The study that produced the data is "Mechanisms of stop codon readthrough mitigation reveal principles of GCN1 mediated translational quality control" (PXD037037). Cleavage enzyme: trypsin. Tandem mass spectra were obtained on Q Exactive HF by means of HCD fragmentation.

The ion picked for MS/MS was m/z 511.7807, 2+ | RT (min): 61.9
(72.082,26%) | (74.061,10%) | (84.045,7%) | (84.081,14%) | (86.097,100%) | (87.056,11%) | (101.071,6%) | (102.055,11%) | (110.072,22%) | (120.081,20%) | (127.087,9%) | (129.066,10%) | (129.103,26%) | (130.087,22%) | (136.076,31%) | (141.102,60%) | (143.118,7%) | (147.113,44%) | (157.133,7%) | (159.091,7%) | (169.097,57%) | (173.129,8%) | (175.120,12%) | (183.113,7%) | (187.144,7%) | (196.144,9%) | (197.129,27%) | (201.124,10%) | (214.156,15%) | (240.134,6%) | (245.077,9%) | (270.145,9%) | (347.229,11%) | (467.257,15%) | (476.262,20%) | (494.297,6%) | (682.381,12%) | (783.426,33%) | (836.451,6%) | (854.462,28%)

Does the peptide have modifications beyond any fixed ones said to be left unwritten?
No modifications to list.

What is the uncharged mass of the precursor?
It comes to 1021.547 Da, via (m/z − 1.00728) × 2.

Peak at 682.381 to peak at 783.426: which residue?
The spacing comes out at 101.045. That corresponds to threonine (T), residue mass 101.048.

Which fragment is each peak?
147.113 [y1 +K], 347.229 [y3 +SI], 494.297 [y4 +F], 682.381 [y6 +ST], 783.426 [y7 +T], 854.462 [y8 +A], 476.262 [y9^2+ +P], 169.097 [b2 +AP], 240.134 [b3 +A], 129.103 [y1-H2O], 130.087 [y1-NH3], 836.451 [y8-H2O], 467.257 [y9-H2O^2+], 141.102 [a2], 173.129 [internal SI-CO], 183.113 [internal SI-H2O], 201.124 [internal SI], 270.145 [internal PAT], 74.061 [T immonium], 84.081 [K-NH3 immonium], 86.097 [L/I immonium], 120.081 [F immonium]

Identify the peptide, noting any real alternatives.
APATSTFSIK
Posterior probability: 99%